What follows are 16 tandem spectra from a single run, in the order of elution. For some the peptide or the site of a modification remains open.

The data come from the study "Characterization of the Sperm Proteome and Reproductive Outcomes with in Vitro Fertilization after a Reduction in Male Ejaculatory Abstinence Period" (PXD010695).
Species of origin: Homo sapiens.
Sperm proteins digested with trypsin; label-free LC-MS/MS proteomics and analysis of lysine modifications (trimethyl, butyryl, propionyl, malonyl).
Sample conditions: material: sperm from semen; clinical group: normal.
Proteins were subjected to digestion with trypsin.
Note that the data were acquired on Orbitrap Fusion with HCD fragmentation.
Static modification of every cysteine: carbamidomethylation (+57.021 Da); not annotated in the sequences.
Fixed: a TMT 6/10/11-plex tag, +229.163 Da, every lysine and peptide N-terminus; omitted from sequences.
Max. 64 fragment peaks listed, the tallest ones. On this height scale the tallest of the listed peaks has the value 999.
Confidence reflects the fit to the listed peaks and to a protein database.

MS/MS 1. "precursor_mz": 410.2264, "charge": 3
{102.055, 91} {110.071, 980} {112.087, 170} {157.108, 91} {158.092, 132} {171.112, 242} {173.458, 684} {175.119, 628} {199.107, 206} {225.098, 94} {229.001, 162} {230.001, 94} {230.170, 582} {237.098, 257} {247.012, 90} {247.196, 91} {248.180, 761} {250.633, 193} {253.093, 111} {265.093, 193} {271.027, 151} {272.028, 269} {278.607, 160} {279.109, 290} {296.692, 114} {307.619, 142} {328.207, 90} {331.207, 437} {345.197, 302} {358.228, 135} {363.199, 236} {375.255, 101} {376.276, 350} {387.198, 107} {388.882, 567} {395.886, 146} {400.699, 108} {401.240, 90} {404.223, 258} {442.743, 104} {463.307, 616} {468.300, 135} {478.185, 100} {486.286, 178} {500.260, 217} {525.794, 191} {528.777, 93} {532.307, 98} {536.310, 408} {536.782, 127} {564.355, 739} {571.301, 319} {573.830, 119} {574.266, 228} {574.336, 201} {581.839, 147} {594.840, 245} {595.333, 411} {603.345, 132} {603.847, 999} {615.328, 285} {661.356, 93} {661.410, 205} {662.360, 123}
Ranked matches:
1) QQEIHSTR isolated at M+1 (prob. 98%)
Peak annotations:
m/z 175.119: y1
m/z 363.199: y3
m/z 500.260: y4
m/z 250.633: y4^2
m/z 358.228: b1
m/z 486.286: b2
m/z 615.328: b3
m/z 157.108: y1-H2O
m/z 158.092: y1-NH3
m/z 595.333: y5-H2O
m/z 404.223: prec-NH3^3
m/z 102.055: imm E
m/z 110.071: imm H
m/z 112.087: imm R-NH3
m/z 230.170: cleaved tag

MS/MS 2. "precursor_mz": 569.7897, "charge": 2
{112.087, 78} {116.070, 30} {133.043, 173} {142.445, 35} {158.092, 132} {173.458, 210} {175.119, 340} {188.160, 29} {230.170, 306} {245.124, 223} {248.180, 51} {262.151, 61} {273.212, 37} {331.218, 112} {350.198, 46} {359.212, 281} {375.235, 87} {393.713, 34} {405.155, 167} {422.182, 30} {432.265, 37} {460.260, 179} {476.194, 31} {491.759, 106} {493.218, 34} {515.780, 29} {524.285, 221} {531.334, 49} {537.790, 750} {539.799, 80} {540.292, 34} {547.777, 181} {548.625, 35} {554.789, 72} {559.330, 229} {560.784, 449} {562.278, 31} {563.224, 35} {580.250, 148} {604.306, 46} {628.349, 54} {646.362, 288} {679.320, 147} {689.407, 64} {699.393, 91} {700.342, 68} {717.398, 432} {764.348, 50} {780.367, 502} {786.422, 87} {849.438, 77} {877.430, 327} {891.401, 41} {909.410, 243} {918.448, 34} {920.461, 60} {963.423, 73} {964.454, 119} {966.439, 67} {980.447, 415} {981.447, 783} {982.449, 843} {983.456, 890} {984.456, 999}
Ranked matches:
1) ETVSACSR (prob. 99%)
Peak annotations:
m/z 175.119: y1
m/z 262.151: y2
m/z 422.182: y3
m/z 493.218: y4
m/z 580.250: y5
m/z 679.320: y6
m/z 780.367: y7
m/z 359.212: b1
m/z 460.260: b2
m/z 559.330: b3
m/z 646.362: b4
m/z 717.398: b5
m/z 877.430: b6
m/z 964.454: b7
m/z 158.092: y1-NH3
m/z 245.124: y2-NH3
m/z 405.155: y3-NH3
m/z 476.194: y4-NH3
m/z 563.224: y5-NH3
m/z 628.349: b4-H2O
m/z 699.393: b5-H2O
m/z 331.218: a1
m/z 432.265: a2
m/z 531.334: a3
m/z 689.407: a5
m/z 849.438: a6
m/z 560.784: prec-H2O^2
m/z 112.087: imm R-NH3
m/z 133.043: imm C(cam)
m/z 230.170: cleaved tag

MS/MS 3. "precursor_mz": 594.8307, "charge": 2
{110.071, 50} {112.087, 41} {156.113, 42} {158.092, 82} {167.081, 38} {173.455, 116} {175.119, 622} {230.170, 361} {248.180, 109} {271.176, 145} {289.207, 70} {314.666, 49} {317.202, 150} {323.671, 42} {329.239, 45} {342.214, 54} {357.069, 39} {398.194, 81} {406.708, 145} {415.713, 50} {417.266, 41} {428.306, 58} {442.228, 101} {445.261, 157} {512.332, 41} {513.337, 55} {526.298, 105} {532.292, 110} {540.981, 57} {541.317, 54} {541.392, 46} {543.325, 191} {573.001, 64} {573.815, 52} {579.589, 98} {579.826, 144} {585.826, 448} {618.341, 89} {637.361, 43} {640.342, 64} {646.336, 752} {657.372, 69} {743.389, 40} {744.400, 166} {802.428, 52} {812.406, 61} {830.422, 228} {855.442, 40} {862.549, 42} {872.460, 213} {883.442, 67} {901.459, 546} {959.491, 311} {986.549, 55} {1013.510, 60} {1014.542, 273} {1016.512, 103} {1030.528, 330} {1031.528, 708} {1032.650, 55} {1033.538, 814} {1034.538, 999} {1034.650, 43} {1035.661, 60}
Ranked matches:
1) SQSNPSALR (prob. 99%)
Peak annotations:
m/z 175.119: y1
m/z 543.325: y5
m/z 657.372: y6
m/z 744.400: y7
m/z 872.460: y8
m/z 317.202: b1
m/z 445.261: b2
m/z 532.292: b3
m/z 646.336: b4
m/z 743.389: b5
m/z 830.422: b6
m/z 901.459: b7
m/z 1014.542: b8
m/z 158.092: y1-NH3
m/z 271.176: y2-NH3
m/z 342.214: y3-NH3
m/z 526.298: y5-NH3
m/z 640.342: y6-NH3
m/z 812.406: b6-H2O
m/z 883.442: b7-H2O
m/z 289.207: a1
m/z 417.266: a2
m/z 618.341: a4
m/z 802.428: a6
m/z 986.549: a8
m/z 585.826: prec-H2O^2
m/z 112.087: imm R-NH3
m/z 230.170: cleaved tag

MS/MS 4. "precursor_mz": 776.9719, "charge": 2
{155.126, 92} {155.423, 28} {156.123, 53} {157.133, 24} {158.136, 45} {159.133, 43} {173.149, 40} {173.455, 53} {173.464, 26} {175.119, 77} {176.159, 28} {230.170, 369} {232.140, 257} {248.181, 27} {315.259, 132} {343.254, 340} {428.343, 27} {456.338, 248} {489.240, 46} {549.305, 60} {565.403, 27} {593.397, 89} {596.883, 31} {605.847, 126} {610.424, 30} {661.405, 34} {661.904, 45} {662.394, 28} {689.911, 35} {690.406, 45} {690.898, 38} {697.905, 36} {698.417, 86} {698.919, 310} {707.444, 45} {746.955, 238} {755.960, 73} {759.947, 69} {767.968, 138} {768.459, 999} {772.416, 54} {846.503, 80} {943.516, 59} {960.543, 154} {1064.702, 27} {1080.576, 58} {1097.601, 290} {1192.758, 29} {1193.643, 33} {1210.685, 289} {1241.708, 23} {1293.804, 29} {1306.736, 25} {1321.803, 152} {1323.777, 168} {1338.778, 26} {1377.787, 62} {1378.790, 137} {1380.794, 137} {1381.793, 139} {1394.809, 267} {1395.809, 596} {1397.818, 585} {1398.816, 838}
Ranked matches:
1) LLHNKQEGR (prob. 99%)
Peak annotations:
m/z 175.119: y1
m/z 232.140: y2
m/z 489.240: y4
m/z 846.503: y5
m/z 960.543: y6
m/z 1097.601: y7
m/z 549.305: y7^2
m/z 1210.685: y8
m/z 605.847: y8^2
m/z 343.254: b1
m/z 456.338: b2
m/z 593.397: b3
m/z 707.444: b4
m/z 1064.702: b5
m/z 1192.758: b6
m/z 596.883: b6^2
m/z 1321.803: b7
m/z 661.405: b7^2
m/z 689.911: b8^2
m/z 943.516: y6-NH3
m/z 1080.576: y7-NH3
m/z 315.259: a1
m/z 428.343: a2
m/z 565.403: a3
m/z 1293.804: a7
m/z 767.968: prec-H2O^2
m/z 768.459: prec-NH3^2
m/z 230.170: cleaved tag
m/z 661.904: b7^2 isotope
m/z 690.406: b8^2 isotope

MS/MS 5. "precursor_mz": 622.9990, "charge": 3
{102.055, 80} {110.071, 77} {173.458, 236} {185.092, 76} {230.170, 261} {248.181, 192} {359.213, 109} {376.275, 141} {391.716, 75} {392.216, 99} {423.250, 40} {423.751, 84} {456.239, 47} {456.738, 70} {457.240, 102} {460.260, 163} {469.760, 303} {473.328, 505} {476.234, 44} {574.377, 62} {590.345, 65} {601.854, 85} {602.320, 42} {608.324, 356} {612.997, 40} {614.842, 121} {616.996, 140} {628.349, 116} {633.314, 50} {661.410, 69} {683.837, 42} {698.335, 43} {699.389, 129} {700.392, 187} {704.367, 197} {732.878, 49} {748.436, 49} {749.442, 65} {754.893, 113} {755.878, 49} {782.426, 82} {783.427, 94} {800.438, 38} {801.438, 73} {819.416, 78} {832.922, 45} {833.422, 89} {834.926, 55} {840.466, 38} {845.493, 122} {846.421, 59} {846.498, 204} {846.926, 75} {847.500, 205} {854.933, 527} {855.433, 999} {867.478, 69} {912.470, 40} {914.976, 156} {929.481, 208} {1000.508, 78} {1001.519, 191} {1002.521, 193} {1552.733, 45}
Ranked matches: unidentified

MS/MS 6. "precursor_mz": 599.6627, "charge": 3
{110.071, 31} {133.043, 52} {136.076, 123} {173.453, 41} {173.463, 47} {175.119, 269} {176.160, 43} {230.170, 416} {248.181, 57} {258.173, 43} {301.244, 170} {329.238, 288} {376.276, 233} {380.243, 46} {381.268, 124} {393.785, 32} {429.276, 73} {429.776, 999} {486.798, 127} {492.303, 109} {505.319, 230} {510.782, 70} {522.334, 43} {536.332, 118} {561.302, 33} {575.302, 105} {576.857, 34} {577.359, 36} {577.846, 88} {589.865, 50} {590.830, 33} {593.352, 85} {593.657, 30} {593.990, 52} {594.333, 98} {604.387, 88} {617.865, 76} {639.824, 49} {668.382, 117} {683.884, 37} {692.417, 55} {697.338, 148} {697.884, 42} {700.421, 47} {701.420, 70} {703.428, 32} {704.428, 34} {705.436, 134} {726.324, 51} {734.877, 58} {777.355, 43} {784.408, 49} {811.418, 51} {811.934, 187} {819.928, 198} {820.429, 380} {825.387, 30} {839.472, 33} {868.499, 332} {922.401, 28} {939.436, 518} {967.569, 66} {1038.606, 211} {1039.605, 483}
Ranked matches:
1) VKGN[Deamidated]NVYCLDR (prob. 98%)
Peak annotations:
m/z 175.119: y1
m/z 726.324: y5
m/z 825.387: y6
m/z 939.436: y7
m/z 734.877: y10^2
m/z 329.238: b1
m/z 429.776: b4^2
m/z 486.798: b5^2
m/z 536.332: b6^2
m/z 617.865: b7^2
m/z 697.884: b8^2
m/z 811.934: b10^2
m/z 922.401: y7-NH3
m/z 301.244: a1
m/z 593.657: prec-H2O^3
m/z 593.990: prec-NH3^3
m/z 133.043: imm C(cam)
m/z 136.076: imm Y
m/z 230.170: cleaved tag

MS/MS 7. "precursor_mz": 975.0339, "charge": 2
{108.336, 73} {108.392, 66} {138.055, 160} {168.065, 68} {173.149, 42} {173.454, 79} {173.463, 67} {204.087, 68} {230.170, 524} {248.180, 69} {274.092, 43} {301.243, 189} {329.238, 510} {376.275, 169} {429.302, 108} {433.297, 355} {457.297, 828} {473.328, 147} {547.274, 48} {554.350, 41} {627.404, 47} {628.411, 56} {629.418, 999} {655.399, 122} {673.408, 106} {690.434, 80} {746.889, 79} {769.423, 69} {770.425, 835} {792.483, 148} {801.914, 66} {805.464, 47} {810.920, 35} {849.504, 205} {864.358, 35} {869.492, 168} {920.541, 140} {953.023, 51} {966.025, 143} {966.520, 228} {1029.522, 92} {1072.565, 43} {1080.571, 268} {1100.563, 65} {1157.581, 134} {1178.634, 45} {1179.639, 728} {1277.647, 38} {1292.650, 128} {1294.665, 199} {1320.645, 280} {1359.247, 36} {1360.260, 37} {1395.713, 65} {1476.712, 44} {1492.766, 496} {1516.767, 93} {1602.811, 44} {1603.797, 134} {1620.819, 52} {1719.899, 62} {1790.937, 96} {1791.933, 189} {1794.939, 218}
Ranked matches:
1) VQPTN[Deamidated]VCAGYPVGK (prob. 99%)
Peak annotations:
m/z 376.275: y1
m/z 433.297: y2
m/z 629.418: y4
m/z 792.483: y5
m/z 849.504: y6
m/z 920.541: y7
m/z 1080.571: y8
m/z 1179.639: y9
m/z 1294.665: y10
m/z 1395.713: y11
m/z 1492.766: y12
m/z 746.889: y12^2
m/z 1620.819: y13
m/z 810.920: y13^2
m/z 329.238: b1
m/z 457.297: b2
m/z 554.350: b3
m/z 655.399: b4
m/z 770.425: b5
m/z 869.492: b6
m/z 1029.522: b7
m/z 1100.563: b8
m/z 1157.581: b9
m/z 1320.645: b10
m/z 1516.767: b12
m/z 1277.647: y10-NH3
m/z 1602.811: y13-H2O
m/z 1603.797: y13-NH3
m/z 801.914: y13-H2O^2
m/z 301.243: a1
m/z 429.302: a2
m/z 627.404: a4
m/z 1072.565: a8
m/z 1292.650: a10
m/z 966.025: prec-H2O^2
m/z 966.520: prec-NH3^2
m/z 230.170: cleaved tag

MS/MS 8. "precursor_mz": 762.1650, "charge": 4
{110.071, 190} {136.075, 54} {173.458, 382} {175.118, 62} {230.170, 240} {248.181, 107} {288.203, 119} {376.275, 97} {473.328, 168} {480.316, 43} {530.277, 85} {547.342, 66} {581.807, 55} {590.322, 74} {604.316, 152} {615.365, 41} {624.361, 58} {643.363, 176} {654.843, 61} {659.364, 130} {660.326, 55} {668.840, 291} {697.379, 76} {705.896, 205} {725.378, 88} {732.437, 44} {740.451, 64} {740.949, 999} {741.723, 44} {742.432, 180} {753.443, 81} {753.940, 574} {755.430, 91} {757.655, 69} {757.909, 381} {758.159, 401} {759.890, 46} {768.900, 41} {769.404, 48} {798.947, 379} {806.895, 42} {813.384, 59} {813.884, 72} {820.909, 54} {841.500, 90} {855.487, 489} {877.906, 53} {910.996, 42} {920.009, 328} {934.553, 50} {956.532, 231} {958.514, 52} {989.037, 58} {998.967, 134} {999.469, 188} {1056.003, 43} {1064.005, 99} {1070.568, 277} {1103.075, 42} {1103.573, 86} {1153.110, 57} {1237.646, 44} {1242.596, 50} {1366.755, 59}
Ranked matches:
1) N[Deamidated]GQLVVDNHEISVYQCKEPK (prob. 98%)
Peak annotations:
m/z 376.275: y1
m/z 473.328: y2
m/z 480.316: y4^2
m/z 624.361: y6^2
m/z 705.896: y7^2
m/z 755.430: y8^2
m/z 798.947: y9^2
m/z 855.487: y10^2
m/z 920.009: y11^2
m/z 659.364: y12^3
m/z 697.379: y13^3
m/z 1103.075: y14^2
m/z 530.277: b3
m/z 643.363: b4
m/z 742.432: b5
m/z 841.500: b6
m/z 956.532: b7
m/z 1070.568: b8
m/z 604.316: b9^2
m/z 668.840: b10^2
m/z 725.378: b11^2
m/z 768.900: b12^2
m/z 615.365: y6-H2O^2
m/z 910.996: y11-H2O^2
m/z 660.326: b10-NH3^2
m/z 759.890: b12-H2O^2
m/z 757.655: prec-H2O^4
m/z 757.909: prec-NH3^4
m/z 110.071: imm H
m/z 136.075: imm Y
m/z 230.170: cleaved tag
m/z 758.159: prec-NH3^4 isotope
m/z 769.404: b12^2 isotope
m/z 1103.573: y14^2 isotope

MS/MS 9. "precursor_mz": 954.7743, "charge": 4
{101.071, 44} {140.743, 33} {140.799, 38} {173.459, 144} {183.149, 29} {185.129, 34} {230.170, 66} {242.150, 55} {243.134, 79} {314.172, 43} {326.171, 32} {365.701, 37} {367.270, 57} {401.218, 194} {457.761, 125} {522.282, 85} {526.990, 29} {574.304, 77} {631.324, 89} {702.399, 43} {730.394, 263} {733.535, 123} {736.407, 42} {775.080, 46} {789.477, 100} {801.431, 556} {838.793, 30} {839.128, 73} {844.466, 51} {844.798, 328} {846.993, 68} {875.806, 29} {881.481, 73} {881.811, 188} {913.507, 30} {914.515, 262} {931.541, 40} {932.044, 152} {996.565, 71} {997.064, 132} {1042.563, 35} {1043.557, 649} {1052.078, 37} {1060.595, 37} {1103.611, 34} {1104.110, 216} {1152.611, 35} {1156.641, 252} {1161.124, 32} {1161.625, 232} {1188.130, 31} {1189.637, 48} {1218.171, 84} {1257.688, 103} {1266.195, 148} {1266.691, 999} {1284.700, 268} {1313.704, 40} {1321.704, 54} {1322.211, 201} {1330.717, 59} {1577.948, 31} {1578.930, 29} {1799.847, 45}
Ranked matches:
1) TQDGVALEIQPLN[Deamidated]SQEGIDNEEKDKK (prob. 95%)
Peak annotations:
m/z 733.535: y2
m/z 367.270: y2^2
m/z 1577.948: y7
m/z 789.477: y7^2
m/z 846.993: y8^2
m/z 932.044: y10^2
m/z 996.565: y11^2
m/z 1060.595: y12^2
m/z 1104.110: y13^2
m/z 736.407: y13^3
m/z 1161.625: y14^2
m/z 1218.171: y15^2
m/z 1266.691: y16^2
m/z 844.798: y16^3
m/z 1330.717: y17^2
m/z 574.304: b3
m/z 631.324: b4
m/z 730.394: b5
m/z 801.431: b6
m/z 914.515: b7
m/z 1043.557: b8
m/z 1156.641: b9
m/z 1284.700: b10
m/z 1052.078: y12-NH3^2
m/z 1152.611: y14-H2O^2
m/z 1257.688: y16-H2O^2
m/z 1321.704: y17-H2O^2
m/z 1322.211: y17-NH3^2
m/z 702.399: a5
m/z 185.129: int AL
m/z 242.150: int IQ
m/z 243.134: int LE
m/z 314.172: int ALE
m/z 326.171: int PLN[Deamidated]
m/z 101.071: imm Q
m/z 230.170: cleaved tag
m/z 997.064: y11^2 isotope

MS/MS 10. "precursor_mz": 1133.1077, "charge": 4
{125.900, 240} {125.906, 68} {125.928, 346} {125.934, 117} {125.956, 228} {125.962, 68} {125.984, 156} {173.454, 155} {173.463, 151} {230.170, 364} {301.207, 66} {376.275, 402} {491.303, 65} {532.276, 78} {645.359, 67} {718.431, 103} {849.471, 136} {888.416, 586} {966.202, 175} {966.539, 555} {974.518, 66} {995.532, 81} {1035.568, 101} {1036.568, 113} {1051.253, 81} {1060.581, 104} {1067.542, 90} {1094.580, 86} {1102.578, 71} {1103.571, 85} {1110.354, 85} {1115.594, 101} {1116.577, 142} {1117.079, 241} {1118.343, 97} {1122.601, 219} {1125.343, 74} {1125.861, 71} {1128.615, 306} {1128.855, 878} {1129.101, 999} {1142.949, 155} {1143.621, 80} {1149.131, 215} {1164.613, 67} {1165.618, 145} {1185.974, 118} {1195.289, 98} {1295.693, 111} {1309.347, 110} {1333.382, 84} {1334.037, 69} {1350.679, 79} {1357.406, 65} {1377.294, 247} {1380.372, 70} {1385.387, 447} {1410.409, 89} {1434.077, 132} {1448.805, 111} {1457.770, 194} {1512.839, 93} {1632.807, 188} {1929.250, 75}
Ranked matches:
1) ACALSIEESCRPGDKVPPIKPNAGEESVMNLDK isolated at M+1 (prob. 99%)
Peak annotations:
m/z 376.275: y1
m/z 491.303: y2
m/z 718.431: y4
m/z 849.471: y5
m/z 1035.568: y7
m/z 1164.613: y8
m/z 1350.679: y10
m/z 1632.807: y13
m/z 995.532: y14^2
m/z 1149.131: y17^2
m/z 1377.294: y19^2
m/z 301.207: b1
m/z 532.276: b3
m/z 645.359: b4
m/z 974.518: b7
m/z 888.416: b14^2
m/z 1116.577: b16^2
m/z 1448.805: b20^2
m/z 966.202: b20^3
m/z 1036.568: b22^3
m/z 230.170: cleaved tag
m/z 966.539: b20^3 isotope
m/z 1117.079: b16^2 isotope
m/z 1165.618: y8 isotope

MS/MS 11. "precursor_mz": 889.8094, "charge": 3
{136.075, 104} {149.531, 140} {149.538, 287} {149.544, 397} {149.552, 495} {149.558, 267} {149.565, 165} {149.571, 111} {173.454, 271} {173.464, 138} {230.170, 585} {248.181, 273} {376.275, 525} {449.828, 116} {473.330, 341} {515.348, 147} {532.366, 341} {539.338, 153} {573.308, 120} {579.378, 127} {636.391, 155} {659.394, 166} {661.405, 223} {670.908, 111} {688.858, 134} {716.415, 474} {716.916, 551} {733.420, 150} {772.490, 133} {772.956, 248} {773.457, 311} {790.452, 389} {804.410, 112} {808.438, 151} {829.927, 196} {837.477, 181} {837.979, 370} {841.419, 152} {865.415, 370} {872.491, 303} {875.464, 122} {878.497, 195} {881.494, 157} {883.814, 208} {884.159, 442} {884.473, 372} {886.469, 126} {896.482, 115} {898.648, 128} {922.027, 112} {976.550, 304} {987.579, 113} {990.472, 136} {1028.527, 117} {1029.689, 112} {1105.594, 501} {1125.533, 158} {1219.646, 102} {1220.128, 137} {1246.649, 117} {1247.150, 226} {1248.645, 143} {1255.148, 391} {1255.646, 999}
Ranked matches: none found

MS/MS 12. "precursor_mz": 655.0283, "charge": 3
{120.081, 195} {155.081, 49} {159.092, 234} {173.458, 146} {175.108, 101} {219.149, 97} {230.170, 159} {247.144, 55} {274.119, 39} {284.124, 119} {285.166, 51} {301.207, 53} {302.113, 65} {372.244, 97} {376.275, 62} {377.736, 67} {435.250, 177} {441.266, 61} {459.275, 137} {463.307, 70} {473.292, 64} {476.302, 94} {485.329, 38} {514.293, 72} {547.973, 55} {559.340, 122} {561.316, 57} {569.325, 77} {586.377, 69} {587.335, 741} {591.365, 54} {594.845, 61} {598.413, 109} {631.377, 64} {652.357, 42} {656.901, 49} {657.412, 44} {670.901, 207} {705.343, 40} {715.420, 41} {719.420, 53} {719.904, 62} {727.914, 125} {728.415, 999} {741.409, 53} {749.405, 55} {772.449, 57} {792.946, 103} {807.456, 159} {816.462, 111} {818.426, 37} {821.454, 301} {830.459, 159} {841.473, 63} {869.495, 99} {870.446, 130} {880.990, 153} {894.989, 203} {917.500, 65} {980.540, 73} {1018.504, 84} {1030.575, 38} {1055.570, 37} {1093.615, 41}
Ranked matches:
1) AASQPGELKDWFVG (prob. 99%)
Peak annotations:
m/z 175.108: y2
m/z 980.540: y6
m/z 1093.615: y7
m/z 301.207: b1
m/z 372.244: b2
m/z 459.275: b3
m/z 587.335: b4
m/z 741.409: b6
m/z 870.446: b7
m/z 670.901: b9^2
m/z 728.415: b10^2
m/z 821.454: b11^2
m/z 894.989: b12^2
m/z 441.266: b3-H2O
m/z 569.325: b4-H2O
m/z 719.904: b10-NH3^2
m/z 559.340: a4
m/z 155.081: int PG
m/z 219.149: int FV-CO
m/z 247.144: int FV
m/z 274.119: int DW-CO
m/z 284.124: int PGE
m/z 302.113: int DW
m/z 473.292: int KD
m/z 586.377: int LKD
m/z 657.412: int GELK
m/z 715.420: int ELKD
m/z 869.495: int PGELKD
m/z 120.081: imm F
m/z 159.092: imm W
m/z 230.170: cleaved tag

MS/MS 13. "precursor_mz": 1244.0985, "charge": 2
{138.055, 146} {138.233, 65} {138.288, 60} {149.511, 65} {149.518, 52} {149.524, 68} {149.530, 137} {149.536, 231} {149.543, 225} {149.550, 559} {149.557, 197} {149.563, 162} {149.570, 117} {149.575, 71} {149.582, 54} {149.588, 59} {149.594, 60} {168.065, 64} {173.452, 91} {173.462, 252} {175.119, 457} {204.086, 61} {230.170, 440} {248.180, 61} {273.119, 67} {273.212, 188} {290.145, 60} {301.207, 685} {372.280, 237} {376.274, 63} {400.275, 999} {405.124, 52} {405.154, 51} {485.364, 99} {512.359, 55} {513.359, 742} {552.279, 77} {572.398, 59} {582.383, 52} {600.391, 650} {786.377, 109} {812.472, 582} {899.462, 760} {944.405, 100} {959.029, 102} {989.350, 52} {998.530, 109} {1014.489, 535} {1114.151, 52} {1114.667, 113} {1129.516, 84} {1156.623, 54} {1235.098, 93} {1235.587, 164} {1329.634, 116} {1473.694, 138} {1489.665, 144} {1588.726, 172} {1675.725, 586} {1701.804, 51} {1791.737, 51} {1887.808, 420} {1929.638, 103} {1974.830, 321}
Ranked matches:
1) AVISPDGECSIDDLSFYVN[Deamidated]R (prob. 99%)
Peak annotations:
m/z 175.119: y1
m/z 290.145: y2
m/z 552.279: y4
m/z 786.377: y6
m/z 899.462: y7
m/z 1014.489: y8
m/z 1129.516: y9
m/z 1329.634: y11
m/z 1489.665: y12
m/z 1675.725: y14
m/z 1887.808: y16
m/z 944.405: y16^2
m/z 1974.830: y17
m/z 301.207: b1
m/z 400.275: b2
m/z 513.359: b3
m/z 600.391: b4
m/z 812.472: b6
m/z 998.530: b8
m/z 1588.726: b13
m/z 273.119: y2-NH3
m/z 582.383: b4-H2O
m/z 273.212: a1
m/z 372.280: a2
m/z 485.364: a3
m/z 572.398: a4
m/z 1235.098: prec-H2O^2
m/z 1235.587: prec-NH3^2
m/z 230.170: cleaved tag

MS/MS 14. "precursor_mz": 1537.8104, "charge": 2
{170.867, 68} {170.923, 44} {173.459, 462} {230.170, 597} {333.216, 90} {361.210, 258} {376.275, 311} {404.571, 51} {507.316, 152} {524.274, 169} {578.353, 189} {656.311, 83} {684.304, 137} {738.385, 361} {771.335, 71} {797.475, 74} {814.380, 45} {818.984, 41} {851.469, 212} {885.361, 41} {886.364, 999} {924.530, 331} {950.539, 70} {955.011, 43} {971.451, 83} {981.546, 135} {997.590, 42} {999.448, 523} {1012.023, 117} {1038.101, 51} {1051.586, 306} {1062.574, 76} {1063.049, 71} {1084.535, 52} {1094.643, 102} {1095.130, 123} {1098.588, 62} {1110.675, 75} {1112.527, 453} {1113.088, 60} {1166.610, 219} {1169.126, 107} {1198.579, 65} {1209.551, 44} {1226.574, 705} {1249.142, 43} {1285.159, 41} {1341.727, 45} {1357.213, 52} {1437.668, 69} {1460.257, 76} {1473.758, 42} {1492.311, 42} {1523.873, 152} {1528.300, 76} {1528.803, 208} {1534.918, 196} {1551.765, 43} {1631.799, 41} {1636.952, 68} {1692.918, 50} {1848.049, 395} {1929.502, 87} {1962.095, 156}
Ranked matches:
1) MYCSDLLNPNLKDTVICAMK isolated at M+1 (prob. 99%)
Peak annotations:
m/z 376.275: y1
m/z 507.316: y2
m/z 578.353: y3
m/z 738.385: y4
m/z 851.469: y5
m/z 950.539: y6
m/z 1051.586: y7
m/z 1166.610: y8
m/z 1523.873: y9
m/z 1636.952: y10
m/z 818.984: y10^2
m/z 1848.049: y12
m/z 924.530: y12^2
m/z 1962.095: y13
m/z 981.546: y13^2
m/z 1038.101: y14^2
m/z 1094.643: y15^2
m/z 1357.213: y19^2
m/z 361.210: b1
m/z 524.274: b2
m/z 684.304: b3
m/z 771.335: b4
m/z 886.364: b5
m/z 999.448: b6
m/z 1112.527: b7
m/z 1226.574: b8
m/z 1437.668: b10
m/z 1012.023: b13^2
m/z 1209.551: b8-NH3
m/z 333.216: a1
m/z 656.311: a3
m/z 971.451: a6
m/z 1084.535: a7
m/z 1198.579: a8
m/z 1528.300: prec-H2O^2
m/z 1528.803: prec-NH3^2
m/z 797.475: int PNLKD
m/z 230.170: cleaved tag

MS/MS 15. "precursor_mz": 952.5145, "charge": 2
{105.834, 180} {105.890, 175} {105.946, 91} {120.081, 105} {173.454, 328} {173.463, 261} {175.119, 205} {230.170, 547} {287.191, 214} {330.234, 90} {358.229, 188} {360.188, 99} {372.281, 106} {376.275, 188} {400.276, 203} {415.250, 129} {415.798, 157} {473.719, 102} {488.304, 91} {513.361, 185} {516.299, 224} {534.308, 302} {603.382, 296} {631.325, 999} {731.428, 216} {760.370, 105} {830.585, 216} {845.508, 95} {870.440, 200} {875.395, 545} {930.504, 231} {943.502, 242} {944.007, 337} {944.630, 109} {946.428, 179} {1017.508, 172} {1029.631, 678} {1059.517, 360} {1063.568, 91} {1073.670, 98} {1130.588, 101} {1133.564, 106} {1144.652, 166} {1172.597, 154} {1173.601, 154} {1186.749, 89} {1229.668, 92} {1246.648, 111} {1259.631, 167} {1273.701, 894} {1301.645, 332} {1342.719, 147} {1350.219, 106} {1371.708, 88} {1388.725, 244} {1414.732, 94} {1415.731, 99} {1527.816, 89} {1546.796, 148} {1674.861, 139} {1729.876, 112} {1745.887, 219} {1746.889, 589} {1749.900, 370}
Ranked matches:
1) GAGTN[Deamidated]EDALIEILTTR (prob. 99%)
Peak annotations:
m/z 175.119: y1
m/z 603.382: y5
m/z 845.508: y7
m/z 1029.631: y9
m/z 1144.652: y10
m/z 1273.701: y11
m/z 1388.725: y12
m/z 1546.796: y14
m/z 287.191: b1
m/z 358.229: b2
m/z 415.250: b3
m/z 516.299: b4
m/z 631.325: b5
m/z 760.370: b6
m/z 875.395: b7
m/z 946.428: b8
m/z 1059.517: b9
m/z 1172.597: b10
m/z 1301.645: b11
m/z 1414.732: b12
m/z 1527.816: b13
m/z 360.188: y3-NH3
m/z 1371.708: y12-NH3
m/z 330.234: a2
m/z 488.304: a4
m/z 943.502: prec-H2O^2
m/z 944.007: prec-NH3^2
m/z 230.170: cleaved tag
m/z 1173.601: b10 isotope
m/z 1415.731: b12 isotope

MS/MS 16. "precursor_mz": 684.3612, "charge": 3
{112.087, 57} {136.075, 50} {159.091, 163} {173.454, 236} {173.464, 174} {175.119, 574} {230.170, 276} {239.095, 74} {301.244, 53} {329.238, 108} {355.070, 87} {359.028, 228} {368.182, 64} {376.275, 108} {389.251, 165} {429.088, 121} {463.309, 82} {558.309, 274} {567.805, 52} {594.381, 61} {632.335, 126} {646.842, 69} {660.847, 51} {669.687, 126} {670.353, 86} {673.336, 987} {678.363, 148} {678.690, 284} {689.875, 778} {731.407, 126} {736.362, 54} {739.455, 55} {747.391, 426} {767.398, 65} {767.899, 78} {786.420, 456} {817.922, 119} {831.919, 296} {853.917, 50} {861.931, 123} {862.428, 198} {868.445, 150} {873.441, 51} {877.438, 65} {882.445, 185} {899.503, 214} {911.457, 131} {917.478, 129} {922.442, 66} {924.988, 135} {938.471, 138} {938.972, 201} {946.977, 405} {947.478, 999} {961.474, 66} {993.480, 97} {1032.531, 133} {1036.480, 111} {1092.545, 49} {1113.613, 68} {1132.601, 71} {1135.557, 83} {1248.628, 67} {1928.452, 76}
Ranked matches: none found